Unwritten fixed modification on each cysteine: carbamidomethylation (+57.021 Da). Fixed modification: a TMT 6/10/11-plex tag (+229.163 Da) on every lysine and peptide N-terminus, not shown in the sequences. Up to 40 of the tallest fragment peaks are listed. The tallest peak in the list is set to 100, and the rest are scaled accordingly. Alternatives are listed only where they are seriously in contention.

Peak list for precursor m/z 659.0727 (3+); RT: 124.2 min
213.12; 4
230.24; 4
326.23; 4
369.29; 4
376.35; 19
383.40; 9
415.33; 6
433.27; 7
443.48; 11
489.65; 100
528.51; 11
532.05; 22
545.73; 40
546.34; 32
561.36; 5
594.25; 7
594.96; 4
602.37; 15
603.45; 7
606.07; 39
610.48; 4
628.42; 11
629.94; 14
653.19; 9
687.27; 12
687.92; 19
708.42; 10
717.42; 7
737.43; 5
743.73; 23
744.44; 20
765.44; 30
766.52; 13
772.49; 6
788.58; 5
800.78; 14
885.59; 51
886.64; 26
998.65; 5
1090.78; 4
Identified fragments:
y(1): 376.35
b(5)²⁺: 383.40
y(6)²⁺: 443.48
b(7)²⁺ or y(2): 489.65
b(8)²⁺: 545.73
b(9)²⁺: 594.25
y(3): 602.37
y(3) iso1: 603.45
y(9)²⁺: 606.07
b(4)-H2O: 610.48
b(4): 628.42
b(10)²⁺: 629.94
precursor-H2O³⁺: 653.19
b(11)²⁺: 687.27
y(4): 717.42
a(5): 737.43
b(12)²⁺: 743.73
b(5): 765.44
b(5) iso1: 766.52
y(5): 788.58
b(13)²⁺: 800.78
y(6): 885.59
y(6) iso1: 886.64
y(7): 998.65
b(8): 1090.78
Leading candidate: LLTAHPDLPADLLK
Estimated probability: 0.99
PTMs: only the fixed ones
Chemical formula: C86[13C]8H157N19[15N]2O24
Precursor mass error: +2.2 ppm
Precursor neutral mass: 1974.196 Da

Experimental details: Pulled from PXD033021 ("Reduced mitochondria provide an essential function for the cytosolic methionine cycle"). Sample from Paratrimastix pyriformis. Enzyme used for proteolysis: trypsin. MS2 spectra: CID, acquired on Orbitrap Fusion. The fragment scans are low resolution (about ±0.5 m/z).